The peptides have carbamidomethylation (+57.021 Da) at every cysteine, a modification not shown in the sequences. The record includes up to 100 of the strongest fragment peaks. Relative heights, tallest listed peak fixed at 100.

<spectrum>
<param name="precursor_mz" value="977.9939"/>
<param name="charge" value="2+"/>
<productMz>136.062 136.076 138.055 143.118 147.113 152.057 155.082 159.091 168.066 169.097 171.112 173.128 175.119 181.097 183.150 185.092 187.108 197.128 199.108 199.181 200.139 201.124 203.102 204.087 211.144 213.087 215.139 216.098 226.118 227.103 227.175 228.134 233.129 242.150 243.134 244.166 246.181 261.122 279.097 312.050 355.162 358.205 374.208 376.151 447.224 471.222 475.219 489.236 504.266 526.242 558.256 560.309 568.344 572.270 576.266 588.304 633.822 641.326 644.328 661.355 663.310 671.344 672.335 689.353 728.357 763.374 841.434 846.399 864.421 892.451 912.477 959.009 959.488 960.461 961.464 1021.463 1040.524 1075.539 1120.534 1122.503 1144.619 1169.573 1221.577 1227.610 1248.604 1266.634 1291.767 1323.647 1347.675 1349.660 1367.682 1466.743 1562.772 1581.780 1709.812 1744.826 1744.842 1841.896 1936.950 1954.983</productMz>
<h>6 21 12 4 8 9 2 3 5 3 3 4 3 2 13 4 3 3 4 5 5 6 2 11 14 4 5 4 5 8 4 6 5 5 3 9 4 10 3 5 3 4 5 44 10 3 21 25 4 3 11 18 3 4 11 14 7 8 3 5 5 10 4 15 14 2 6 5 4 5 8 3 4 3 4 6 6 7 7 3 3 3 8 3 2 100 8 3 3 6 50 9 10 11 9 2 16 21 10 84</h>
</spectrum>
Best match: LPYDVTPEQALSHEEVK
Match confidence: 99%
Molecular formula: C87H135N21O30 | Mass error: +2.5 ppm | Backbone bonds with an ion: 14 of 16 | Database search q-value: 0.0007 | Protein: Ras GTPase-activating-like protein IQGAP1 (Iqgap1, Q9JKF1) | Taxon: Mus musculus | Precursor neutral mass: 1953.973 Da
Ions assigned: 147.113 (y1), 246.181 (y2), 504.266 (y4), 641.326 (y5), 728.357 (y6), 841.434 (y7), 912.477 (y8), 1169.573 (y10), 1266.634 (y11), 633.822 (y11^2), 1367.682 (y12), 1466.743 (y13), 1581.780 (y14), 1744.842 (y15), 1841.896 (y16), 211.144 (b2), 374.208 (b3), 489.236 (b4), 588.304 (b5), 689.353 (b6), 1709.812 (b15), 1349.660 (y12-H2O), 864.421 (y15-NH3^2), 471.222 (b4-H2O), 671.344 (b6-H2O), 846.399 (b15-H2O^2), 183.150 (a2), 560.309 (a5), 661.355 (a6), 1954.983 (precursor), 171.112 (internal-TP-CO), 173.128 (internal-VT-CO), 181.097 (internal-TP-H2O), 199.108 (internal-TP), 201.124 (internal-VT), 227.103 (internal-PE), 233.129 (internal-PY-CO), 261.122 (internal-PY), 279.097 (internal-YD), 355.162 (internal-PEQ), 376.151 (internal-PYD), 475.219 (internal-PYDV), 576.266 (internal-PYDVT), 136.076 (Imm-Y)

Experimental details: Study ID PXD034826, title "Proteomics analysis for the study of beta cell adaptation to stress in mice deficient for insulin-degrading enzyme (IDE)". The sample material stems from Mus musculus. Recorded for this sample: strain: NOD; material: pancreatic islets. enzyme=trypsin. Mass spectrometer: timsTOF. Fragment peaks have been charge-reduced to 1+ wherever their charge could be determined.